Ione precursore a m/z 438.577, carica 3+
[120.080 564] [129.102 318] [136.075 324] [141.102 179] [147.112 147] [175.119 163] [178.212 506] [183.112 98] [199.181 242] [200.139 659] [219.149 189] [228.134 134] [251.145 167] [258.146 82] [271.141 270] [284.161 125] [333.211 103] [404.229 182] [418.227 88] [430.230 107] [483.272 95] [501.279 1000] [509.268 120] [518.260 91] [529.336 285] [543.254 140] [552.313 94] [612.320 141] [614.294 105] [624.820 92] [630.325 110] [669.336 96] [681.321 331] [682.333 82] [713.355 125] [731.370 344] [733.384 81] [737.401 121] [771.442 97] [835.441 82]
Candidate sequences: {"NLLK(gg)TEPTQR": 0.99}
Chemical formula: C55H96N18O19 | Backbone bonds with an ion: 6 of 9 | Species: Homo sapiens | Order not shown by the fragments: N1-L2, L3-K4, T8-Q9
Peak labels: {"y1": 175.119, "a2": 200.139, "b2": 228.134, "y4²⁺": 251.145, "y3": 404.229, "y4-H2O": 483.272, "y4": 501.279, "y5-H2O": 612.320, "y5": 630.325, "y6-H2O": 713.355, "y6": 731.370}

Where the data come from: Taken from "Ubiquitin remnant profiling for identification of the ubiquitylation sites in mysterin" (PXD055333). The sample is from Homo sapiens. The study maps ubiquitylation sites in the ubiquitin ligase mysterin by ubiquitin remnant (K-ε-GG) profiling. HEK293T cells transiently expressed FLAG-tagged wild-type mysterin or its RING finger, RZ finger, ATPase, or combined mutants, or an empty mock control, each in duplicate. Digestion: trypsin. Setup: Orbitrap Fusion Lumos, HCD.